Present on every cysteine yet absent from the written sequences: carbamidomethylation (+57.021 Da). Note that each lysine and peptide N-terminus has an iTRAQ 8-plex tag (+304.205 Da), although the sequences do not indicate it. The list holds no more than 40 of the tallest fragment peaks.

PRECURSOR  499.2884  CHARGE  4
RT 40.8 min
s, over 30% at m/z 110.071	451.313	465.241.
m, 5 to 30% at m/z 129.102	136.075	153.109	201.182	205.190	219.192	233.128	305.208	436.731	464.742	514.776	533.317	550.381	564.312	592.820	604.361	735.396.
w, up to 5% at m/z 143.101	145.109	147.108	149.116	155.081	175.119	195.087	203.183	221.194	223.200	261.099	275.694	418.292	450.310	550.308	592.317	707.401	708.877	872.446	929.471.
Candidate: IDAMHGVVGPYVK
ID confidence: 99%
Alternatives: none
Elemental formula: C77[13C]14H148N22[15N]2O23S; Theoretical neutral mass: 1993.1280 Da; Precursor mass error: -1.8 ppm; Neutral mass: 1993.124 Da; Order not shown by the fragments: P10-Y11
Peak labels: 465.241 (b6²⁺) | 451.313 (y1) | 110.071 (imm(H)) | 514.776 (b7²⁺) | 592.820 (b9²⁺) | 436.731 (b5²⁺) | 735.396 (b4) | 550.381 (y2) | 564.312 (b8²⁺) | 604.361 (b3) | 533.317 (b2) | 136.075 (imm(Y)) | 305.208 (intact tag) | 929.471 (b6) | 155.081 (GP internal) | 195.087 (HG internal) | 418.292 (b1) | 275.694 (y2²⁺) | 872.446 (b5) | 707.401 (a4)

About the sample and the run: Digested with trypsin. The mass spectrometer was Q Exactive.